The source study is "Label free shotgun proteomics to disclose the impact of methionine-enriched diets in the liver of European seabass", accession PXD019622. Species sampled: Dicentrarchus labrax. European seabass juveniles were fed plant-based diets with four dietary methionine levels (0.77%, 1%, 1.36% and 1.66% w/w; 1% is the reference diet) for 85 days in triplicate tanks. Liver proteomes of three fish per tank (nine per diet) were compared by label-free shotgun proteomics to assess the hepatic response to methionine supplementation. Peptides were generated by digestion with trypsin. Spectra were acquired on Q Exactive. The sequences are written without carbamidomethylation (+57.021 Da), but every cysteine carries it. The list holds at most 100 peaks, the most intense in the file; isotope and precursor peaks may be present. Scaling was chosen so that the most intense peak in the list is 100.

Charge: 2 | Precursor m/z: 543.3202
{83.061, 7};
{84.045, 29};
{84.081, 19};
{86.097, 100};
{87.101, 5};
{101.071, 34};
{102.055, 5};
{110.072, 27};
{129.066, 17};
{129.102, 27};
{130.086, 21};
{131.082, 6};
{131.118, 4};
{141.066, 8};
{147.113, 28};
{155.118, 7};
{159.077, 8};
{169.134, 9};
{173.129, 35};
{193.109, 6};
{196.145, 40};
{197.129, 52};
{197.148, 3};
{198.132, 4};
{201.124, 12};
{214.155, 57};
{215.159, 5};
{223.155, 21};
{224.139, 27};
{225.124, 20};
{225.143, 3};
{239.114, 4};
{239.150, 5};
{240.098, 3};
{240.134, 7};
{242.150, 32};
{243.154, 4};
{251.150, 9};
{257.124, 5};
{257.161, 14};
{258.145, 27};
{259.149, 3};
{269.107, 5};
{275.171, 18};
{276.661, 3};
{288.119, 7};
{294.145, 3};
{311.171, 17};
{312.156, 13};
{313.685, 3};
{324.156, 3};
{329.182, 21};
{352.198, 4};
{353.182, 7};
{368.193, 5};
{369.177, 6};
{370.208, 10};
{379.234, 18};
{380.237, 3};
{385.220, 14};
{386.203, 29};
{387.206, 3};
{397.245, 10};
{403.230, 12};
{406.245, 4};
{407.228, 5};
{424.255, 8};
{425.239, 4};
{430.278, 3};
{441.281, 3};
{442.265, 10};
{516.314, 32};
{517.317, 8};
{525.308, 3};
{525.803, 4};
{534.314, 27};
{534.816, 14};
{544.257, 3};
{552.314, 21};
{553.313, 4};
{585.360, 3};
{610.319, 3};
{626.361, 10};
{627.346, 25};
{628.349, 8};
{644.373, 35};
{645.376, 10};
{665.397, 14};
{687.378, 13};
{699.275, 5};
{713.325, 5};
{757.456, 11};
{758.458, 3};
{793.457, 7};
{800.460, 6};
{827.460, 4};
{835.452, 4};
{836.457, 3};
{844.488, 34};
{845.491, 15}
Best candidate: QLSIQLQQK
Reliability: very strong, 99%
Mass error: +1.6 ppm; Bond coverage: 7 of 8; Neutral mass: 1084.626 Da; Stretches of unproven order: Q1-L2
Fragment annotation: 147.11 y1, 275.17 y2, 403.23 y3, 516.31 y4, 644.37 y5, 757.46 y6, 379.23 y6++, 844.49 y7, 242.15 b2, 329.18 b3, 442.27 b4, 129.10 y1-H2O, 130.09 y1-NH3, 257.16 y2-H2O, 258.15 y2-NH3, 385.22 y3-H2O, 386.20 y3-NH3, 627.35 y5-NH3, 827.46 y7-NH3, 224.14 b2-H2O, 225.12 b2-NH3, 311.17 b3-H2O, 312.16 b3-NH3, 424.26 b4-H2O, 425.24 b4-NH3, 552.31 b5-H2O, 665.40 b6-H2O, 793.46 b7-H2O, 101.07 a1, 214.16 a2, 534.31 precursor-H2O++, 173.13 int(LS-CO), 201.12 int(LS), 257.12 int(QQ), 370.21 int(QLQ), 84.05 imm Q-NH3, 84.08 imm K-NH3, 86.10 imm L/I, 87.10 imm L/I M+1, 215.16 a2 M+1, 225.14 b2-H2O M+1, 243.15 b2 M+1, 259.15 y2-NH3 M+1, 387.21 y3-NH3 M+1, 517.32 y4 M+1, 534.82 precursor-H2O++ M+1, 553.31 b5-H2O M+1, 628.35 y5-NH3 M+1, 645.38 y5 M+1, 758.46 y6 M+1, 845.49 y7 M+1